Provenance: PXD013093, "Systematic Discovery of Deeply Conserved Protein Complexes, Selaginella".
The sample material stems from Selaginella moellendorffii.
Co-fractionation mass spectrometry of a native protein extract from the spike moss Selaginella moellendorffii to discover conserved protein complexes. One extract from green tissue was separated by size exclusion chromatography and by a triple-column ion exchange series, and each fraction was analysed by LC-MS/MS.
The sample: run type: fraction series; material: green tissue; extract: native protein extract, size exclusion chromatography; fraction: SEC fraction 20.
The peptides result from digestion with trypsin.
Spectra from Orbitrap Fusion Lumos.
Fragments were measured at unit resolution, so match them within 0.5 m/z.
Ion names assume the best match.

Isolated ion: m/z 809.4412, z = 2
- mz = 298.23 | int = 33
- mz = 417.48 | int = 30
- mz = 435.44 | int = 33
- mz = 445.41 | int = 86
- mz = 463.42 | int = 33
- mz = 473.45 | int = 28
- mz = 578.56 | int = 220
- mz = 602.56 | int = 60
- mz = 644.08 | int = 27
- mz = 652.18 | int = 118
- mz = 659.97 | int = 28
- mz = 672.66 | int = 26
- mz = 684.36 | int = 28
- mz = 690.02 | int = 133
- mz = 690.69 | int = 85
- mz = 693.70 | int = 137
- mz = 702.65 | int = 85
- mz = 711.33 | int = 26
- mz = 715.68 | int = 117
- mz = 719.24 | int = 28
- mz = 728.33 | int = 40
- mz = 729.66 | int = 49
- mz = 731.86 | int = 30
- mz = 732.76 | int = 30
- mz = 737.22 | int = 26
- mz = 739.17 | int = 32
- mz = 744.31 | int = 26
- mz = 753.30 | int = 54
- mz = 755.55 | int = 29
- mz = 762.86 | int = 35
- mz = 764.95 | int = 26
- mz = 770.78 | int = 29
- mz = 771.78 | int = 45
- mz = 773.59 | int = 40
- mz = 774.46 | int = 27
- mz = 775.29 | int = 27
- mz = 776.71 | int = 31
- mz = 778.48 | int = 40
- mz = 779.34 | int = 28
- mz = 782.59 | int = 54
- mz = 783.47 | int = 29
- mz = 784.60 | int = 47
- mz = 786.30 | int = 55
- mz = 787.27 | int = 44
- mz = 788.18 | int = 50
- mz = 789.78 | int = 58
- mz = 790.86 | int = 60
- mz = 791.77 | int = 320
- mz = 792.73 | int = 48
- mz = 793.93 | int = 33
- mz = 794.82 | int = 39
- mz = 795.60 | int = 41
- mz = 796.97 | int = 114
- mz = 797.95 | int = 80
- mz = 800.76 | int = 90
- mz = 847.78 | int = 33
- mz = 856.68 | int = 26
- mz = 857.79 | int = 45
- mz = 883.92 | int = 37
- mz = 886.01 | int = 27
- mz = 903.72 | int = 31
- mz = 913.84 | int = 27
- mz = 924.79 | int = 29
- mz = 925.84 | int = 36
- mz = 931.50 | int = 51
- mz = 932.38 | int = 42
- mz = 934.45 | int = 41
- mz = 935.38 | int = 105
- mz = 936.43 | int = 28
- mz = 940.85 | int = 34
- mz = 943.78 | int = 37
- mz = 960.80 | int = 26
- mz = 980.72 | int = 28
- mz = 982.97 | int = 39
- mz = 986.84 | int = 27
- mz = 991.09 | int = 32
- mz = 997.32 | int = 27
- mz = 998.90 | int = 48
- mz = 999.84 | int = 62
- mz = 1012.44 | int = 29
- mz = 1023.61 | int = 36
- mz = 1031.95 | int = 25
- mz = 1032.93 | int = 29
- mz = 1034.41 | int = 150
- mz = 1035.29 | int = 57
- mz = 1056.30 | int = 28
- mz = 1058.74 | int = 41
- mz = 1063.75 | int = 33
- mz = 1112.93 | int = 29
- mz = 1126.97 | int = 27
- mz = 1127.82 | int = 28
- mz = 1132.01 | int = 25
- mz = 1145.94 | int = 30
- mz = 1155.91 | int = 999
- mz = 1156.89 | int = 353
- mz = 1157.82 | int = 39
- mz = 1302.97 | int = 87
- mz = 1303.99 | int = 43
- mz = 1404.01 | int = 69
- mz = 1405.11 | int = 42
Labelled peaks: 473.45 y4 | 602.56 y5 +E | 715.68 y6 +L | 943.78 y8 +EV | 1058.74 y9 +D | 1155.91 y10 +P | 578.56 y10^2 | 1302.97 y11 +F | 652.18 y11^2 | 1404.01 y12 +T | 702.65 y12^2 | 463.42 b4 | 903.72 b8 | 1145.94 b10 +LE | 925.84 y8-18 | 693.70 y12-18^2 | 445.41 b4-18 | 1127.82 b10-18 | 435.44 a4 | 800.76 parent-18^2 | 1156.89 y10+i | 1303.99 y11+i | 1405.11 y12+i
Interpretation: LTTFPDEVLENVLK
Probability: 99%
Competing matches: none found
PTMs: none; Monoisotopic mass: 1616.8661 Da; Precursor error: +1.1 ppm; Intensity explained: 45%; Backbone bonds with an ion: 8 of 13; Neutral mass: 1616.868 Da; Residues the ladder does not order: L1-T2, E7-V8, N11-K14